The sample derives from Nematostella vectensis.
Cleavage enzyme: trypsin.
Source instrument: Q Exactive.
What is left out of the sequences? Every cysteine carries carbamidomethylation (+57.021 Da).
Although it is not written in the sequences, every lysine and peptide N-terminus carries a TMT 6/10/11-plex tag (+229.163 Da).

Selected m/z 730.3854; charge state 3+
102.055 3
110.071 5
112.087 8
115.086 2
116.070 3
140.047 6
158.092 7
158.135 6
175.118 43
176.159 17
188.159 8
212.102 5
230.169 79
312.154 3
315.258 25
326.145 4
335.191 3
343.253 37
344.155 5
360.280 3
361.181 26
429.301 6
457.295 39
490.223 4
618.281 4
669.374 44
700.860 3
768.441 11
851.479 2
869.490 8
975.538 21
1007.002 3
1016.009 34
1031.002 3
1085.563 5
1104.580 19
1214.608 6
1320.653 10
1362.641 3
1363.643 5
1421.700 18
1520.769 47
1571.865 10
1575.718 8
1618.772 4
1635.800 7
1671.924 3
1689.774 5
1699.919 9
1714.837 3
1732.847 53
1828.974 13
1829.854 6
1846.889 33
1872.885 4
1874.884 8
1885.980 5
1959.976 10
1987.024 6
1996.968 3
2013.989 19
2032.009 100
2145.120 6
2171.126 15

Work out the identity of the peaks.
175.118 [y1 +R], 361.181 [y3 +GE], 490.223 [y4 +E], 618.281 [y5 +Q], 975.538 [y6 +K], 1104.580 [y7 +E], 1320.653 [y9 +SE], 1421.700 [y10 +T], 1520.769 [y11 +V], 1635.800 [y12 +D], 1732.847 [y13 +P], 1846.889 [y14 +N], 343.253 [b1 +I], 457.295 [b2 +N], 669.374 [b4 +PD], 768.441 [b5 +V], 869.490 [b6 +T], 1085.563 [b8 +SE], 1214.608 [b9 +E], 1571.865 [b10 +K], 1699.919 [b11 +Q], 1828.974 [b12 +E], 1885.980 [b13 +G], 158.092 [y1-NH3], 344.155 [y3-NH3], 1618.772 [y12-NH3], 1714.837 [y13-H2O], 1829.854 [y14-NH3], 851.479 [b6-H2O], 315.258 [a1], 429.301 [a2], 1671.924 [a11], 212.102 [int(NP)], 312.154 [int(PDV)], 102.055 [immonium E], 112.087 [immonium R-NH3], 230.169 [whole tag]

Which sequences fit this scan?
INPDVTSEEKQEGER
Confidence: 99%
Other contenders: none close